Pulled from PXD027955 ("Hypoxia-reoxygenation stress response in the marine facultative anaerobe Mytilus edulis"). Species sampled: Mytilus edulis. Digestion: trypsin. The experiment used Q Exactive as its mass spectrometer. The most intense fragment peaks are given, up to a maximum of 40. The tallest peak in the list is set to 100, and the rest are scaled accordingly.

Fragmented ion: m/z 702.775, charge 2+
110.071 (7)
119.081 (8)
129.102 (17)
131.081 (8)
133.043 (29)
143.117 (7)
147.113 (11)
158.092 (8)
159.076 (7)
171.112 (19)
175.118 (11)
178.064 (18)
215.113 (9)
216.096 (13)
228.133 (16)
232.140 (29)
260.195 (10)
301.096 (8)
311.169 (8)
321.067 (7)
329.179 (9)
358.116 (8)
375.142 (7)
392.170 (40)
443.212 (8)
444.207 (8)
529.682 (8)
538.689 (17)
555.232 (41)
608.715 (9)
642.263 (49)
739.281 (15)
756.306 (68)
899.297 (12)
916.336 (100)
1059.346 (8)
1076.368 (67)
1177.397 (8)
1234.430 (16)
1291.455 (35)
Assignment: LGGTC[Carbamidomethyl]C[Carbamidomethyl]NSYC[Carbamidomethyl]GR
Estimated confidence: very strong
Close rivals: none
Molecular formula: C53H85N19O20S3; Calculated mass: 1403.5380 Da; Bonds covered: 11 of 11; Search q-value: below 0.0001; Precursor neutral mass: 1403.535 Da
Ions assigned:
m/z 131.081: int(GT-CO)
m/z 133.043: Imm-C(cam)
m/z 143.117: a2
m/z 158.092: y1-NH3
m/z 159.076: int(GT)
m/z 171.112: b2
m/z 175.118: y1
m/z 215.113: y2-NH3
m/z 216.096: int(GGT)
m/z 228.133: b3
m/z 232.140: y2
m/z 311.169: b4-H2O
m/z 321.067: int(C[Carbamidomethyl]C[Carbamidomethyl])
m/z 329.179: b4
m/z 375.142: y3-NH3
m/z 392.170: y3
m/z 529.682: y8-H2O²⁺
m/z 538.689: y8²⁺
m/z 555.232: y4
m/z 608.715: y10-H2O²⁺
m/z 642.263: y5
m/z 739.281: y6-NH3
m/z 756.306: y6
m/z 916.336: y7
m/z 1059.346: y8-NH3
m/z 1076.368: y8
m/z 1234.430: y10
m/z 1291.455: y11